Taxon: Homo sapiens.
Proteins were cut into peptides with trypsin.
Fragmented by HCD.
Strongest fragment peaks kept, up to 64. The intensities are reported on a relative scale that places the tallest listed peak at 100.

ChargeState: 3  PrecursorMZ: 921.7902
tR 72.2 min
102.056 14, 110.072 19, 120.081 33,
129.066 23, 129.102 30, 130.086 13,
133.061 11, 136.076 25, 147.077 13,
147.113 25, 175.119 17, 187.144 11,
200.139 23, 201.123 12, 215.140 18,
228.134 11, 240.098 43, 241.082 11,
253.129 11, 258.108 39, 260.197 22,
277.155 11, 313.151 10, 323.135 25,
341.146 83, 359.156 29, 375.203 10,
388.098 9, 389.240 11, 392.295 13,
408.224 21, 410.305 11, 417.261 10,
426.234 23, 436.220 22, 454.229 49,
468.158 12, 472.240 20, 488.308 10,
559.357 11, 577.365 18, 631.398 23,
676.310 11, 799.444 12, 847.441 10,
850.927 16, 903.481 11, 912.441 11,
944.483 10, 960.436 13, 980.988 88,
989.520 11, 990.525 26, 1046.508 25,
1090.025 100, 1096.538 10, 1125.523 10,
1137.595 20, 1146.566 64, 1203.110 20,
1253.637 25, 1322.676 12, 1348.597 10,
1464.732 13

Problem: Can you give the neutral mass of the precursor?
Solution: (m/z − 1.00728) × 3 = 2762.349 Da.

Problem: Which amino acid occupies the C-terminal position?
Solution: That is lysine (K).

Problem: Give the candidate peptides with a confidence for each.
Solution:
* EQTLISMPYHVC[Carbamidomethyl]TLKDTEEVELK	99%

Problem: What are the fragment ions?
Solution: a1+ (102.056), H immonium (110.072), y1-H2O+ (129.102), y1-NH3+ (130.086), Y immonium (136.076), y1+ (147.113), internal TL-CO (187.144), internal IS (201.123), internal TL (215.140), b2-H2O+ (240.098), b2-NH3+ (241.082), b2+ (258.108), y2+ (260.197), b3-H2O+ (341.146), b3+ (359.156), y3+ (389.240), b4-H2O+ (454.229), b4+ (472.240), y4+ (488.308), y7+ (847.441), y14++ (850.927), y16++ (980.988), y17++ (1046.508), y18++ (1090.025), y19++ (1146.566), y20++ (1203.110), y21++ (1253.637), y12+ (1464.732)

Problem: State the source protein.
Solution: Translocation protein SEC63 homolog (SEC63, Q9UGP8), residues 660 to 682.

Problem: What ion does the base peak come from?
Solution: The annotation at m/z 1090.025 is y18++, which stands for the last 18 residues (SMPYHVCTLKDTEEVELK), charge 2+.

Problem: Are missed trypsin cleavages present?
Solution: Yes, 1; the enzyme did not cut after K15.

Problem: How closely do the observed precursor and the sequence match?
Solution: The mass error is -0.7 ppm, as the calculated m/z is 921.7908.